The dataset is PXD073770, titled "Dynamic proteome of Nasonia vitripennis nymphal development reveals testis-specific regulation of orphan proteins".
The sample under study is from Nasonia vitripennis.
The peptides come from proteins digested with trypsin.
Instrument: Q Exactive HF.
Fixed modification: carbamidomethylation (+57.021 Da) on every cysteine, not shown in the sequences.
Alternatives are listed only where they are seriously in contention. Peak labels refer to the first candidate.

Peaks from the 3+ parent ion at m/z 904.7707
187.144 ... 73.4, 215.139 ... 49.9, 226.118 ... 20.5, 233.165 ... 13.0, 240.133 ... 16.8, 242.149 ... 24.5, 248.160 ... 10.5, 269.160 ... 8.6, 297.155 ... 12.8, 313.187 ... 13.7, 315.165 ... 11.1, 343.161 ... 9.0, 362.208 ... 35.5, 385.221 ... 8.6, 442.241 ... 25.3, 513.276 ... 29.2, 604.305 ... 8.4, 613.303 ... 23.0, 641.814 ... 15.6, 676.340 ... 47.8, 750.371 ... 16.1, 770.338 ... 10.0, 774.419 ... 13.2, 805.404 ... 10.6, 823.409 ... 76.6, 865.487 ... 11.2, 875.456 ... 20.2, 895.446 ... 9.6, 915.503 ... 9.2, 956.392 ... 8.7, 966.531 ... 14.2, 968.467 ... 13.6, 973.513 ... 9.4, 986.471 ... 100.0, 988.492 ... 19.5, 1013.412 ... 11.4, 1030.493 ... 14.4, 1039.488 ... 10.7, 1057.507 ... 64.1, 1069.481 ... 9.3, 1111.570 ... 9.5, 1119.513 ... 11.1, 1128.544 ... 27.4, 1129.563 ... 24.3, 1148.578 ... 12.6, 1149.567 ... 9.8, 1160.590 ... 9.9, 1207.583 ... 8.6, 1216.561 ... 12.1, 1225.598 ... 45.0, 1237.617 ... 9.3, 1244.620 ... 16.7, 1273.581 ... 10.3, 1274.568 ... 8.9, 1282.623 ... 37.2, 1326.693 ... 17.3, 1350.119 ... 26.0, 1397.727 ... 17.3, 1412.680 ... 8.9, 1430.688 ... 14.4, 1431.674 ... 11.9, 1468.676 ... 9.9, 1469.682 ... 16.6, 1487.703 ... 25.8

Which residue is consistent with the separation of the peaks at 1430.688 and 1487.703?
The distance between the peaks is 57.015, which fits the residue mass of glycine (G), 57.021.

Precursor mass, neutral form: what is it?
Mass (neutral) 2711.290 Da, computed as (m/z − 1.00728) × 3.

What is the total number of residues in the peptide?
The peptide is 24 residues long.

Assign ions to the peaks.
y2 = 248.160 | y3 = 385.221 | y4 = 442.241 | y5 = 513.276 | y6 = 676.340 | y7 = 823.409 | y8 = 986.471 | y9 = 1057.507 | y10 = 1128.544 | y11 = 1225.598 | y11^2 = 613.303 | y12 = 1282.623 | y12^2 = 641.814 | y14 = 1468.676 | y20^2 = 1119.513 | b2 = 215.139 | b3 = 362.208 | b7 = 865.487 | b8 = 966.531 | b10 = 1244.620 | b12 = 1430.688 | b13 = 1487.703 | y7-H2O = 805.404 | y8-H2O = 968.467 | y9-H2O = 1039.488 | y11-H2O = 1207.583 | y11-H2O^2 = 604.305 | b9-H2O = 1111.570 | b12-H2O = 1412.680 | b13-H2O = 1469.682 | a2 = 187.144 | internal GPA = 226.118 | internal PAA = 240.133 | internal GPAA = 297.155

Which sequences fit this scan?
- TLFIKDFTYDGEGPAAYFYAGHTK - almost certain